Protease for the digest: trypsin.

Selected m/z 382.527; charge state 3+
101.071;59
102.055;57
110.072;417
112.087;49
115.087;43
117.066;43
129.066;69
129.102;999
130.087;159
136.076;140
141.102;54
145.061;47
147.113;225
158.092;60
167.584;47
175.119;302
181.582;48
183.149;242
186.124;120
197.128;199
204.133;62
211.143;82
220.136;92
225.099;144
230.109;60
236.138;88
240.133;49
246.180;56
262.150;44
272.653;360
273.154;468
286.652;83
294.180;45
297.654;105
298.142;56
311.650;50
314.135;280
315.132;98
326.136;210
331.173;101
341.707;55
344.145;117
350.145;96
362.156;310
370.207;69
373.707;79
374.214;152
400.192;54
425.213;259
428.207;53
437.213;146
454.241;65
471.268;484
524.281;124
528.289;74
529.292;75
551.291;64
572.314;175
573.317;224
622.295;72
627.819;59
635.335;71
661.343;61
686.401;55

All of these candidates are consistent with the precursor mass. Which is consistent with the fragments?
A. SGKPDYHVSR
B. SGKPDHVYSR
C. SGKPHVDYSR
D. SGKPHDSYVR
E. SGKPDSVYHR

It is B, SGKPDHVYSR.

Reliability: confident, 99%
Annotated peaks: y1 at 175.119 | y2 at 262.150 | y3 at 425.213 | y4 at 524.281 | y5 at 661.343 | y5++ at 331.173 | y7++ at 437.213 | b2 at 145.061 | b3 at 273.154 | b4 at 370.207 | b6 at 622.295 | b6++ at 311.650 | y1-NH3 at 158.092 | y7-H2O++ at 428.207 | a2 at 117.066 | PDH internal at 350.145 | imm(H) at 110.072 | imm(R-NH3) at 112.087 | imm(Y) at 136.076